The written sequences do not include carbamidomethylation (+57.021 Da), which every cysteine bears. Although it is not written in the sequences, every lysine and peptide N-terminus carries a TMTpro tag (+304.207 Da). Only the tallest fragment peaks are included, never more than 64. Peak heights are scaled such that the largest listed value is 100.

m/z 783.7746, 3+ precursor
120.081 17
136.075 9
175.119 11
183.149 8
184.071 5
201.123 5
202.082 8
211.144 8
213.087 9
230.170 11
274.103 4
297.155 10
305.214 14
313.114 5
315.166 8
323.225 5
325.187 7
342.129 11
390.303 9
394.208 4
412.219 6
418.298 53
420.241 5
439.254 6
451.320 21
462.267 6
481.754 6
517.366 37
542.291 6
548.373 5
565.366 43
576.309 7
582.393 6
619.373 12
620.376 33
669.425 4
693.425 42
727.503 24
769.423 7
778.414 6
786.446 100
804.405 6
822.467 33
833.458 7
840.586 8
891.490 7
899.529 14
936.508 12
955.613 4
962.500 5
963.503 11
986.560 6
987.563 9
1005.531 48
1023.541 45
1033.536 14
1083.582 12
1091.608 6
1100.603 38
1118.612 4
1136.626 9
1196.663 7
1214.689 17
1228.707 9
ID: LFQENSLLNSLPLNSLSR (confidence 99%)
Theoretical neutral mass: 2348.3024 Da
Mass error: -0.2 ppm
Intensity explained: 65%
From protein: Renin receptor (Atp6ap2, Q9CYN9)
Protein positions: 159-176
Protein's organism: Mus musculus
Residues whose order the peaks leave open: P12-L13, S15-S17
Peak labels: imm(F) (120.081), y1+ (175.119), internal LP-CO (183.149), internal NS-H2O (184.071), internal SL (201.123), internal NS (202.082), internal LP (211.144), internal NSL-H2O (297.155), whole tag (305.214), internal NSL (315.166), internal PLN (325.187), a1+ (390.303), internal NSLP (412.219), b1+ (418.298), y4+ (462.267), y10-NH3++ (542.291), b2+ (565.366), y5+ (576.309), b3+ (693.425), y7-NH3+ (769.423), y7+ (786.446), b4+ (822.467), y8+ (899.529), b5+ (936.508), y9+ (986.560), b6-H2O+ (1005.531), b6+ (1023.541), y10-NH3+ (1083.582), y10+ (1100.603), b7-H2O+ (1118.612), b7+ (1136.626), y11-NH3+ (1196.663)

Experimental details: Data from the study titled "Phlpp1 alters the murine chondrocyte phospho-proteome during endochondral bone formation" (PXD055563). The biological source of the sample is Mus musculus. Sample conditions: material: chondrocytes; extract: total protein (unenriched); fraction: 08. The sample was digested using trypsin. Measurements were performed with Orbitrap Fusion Lumos as the instrument.